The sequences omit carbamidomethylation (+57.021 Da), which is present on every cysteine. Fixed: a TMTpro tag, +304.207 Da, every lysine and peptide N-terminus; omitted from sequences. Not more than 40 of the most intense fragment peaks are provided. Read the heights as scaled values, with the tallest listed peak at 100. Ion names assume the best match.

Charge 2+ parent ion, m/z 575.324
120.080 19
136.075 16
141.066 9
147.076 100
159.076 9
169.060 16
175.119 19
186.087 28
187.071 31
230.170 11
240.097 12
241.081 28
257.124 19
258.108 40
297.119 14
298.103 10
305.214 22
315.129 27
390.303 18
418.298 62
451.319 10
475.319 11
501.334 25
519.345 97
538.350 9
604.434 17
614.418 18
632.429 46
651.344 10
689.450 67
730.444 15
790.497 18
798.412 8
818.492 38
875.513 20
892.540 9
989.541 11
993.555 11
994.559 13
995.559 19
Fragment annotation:
* 147.076 = y1+
* 159.076 = internal-GE-CO
* 169.060 = internal-GE-H2O
* 186.087 = internal-GQ
* 187.071 = internal-GE
* 257.124 = y2-H2O+
* 258.108 = y2-NH3+
* 305.214 = whole tag
* 315.129 = y3-NH3+
* 390.303 = a1+
* 418.298 = b1+
* 501.334 = b2-H2O+
* 519.345 = b2+
* 604.434 = a3+
* 614.418 = b3-H2O+
* 632.429 = b3+
* 689.450 = b4+
* 790.497 = a5+
* 818.492 = b5+
* 875.513 = b6+
Call: LTIGEGQQ [99%]
Chemical formula: C43[13C]7H85N11[15N]2O17
Calculated monoisotopic mass: 1148.6362 Da
Protein: Fibrinogen gamma chain (FGG, P02679)
Residues: 418-425
Species: Homo sapiens
Order not shown by the fragments: none

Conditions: Species: Homo sapiens. The protease here was trypsin. Mass spectrometer: Orbitrap Exploris 480. Fragmentation method: HCD.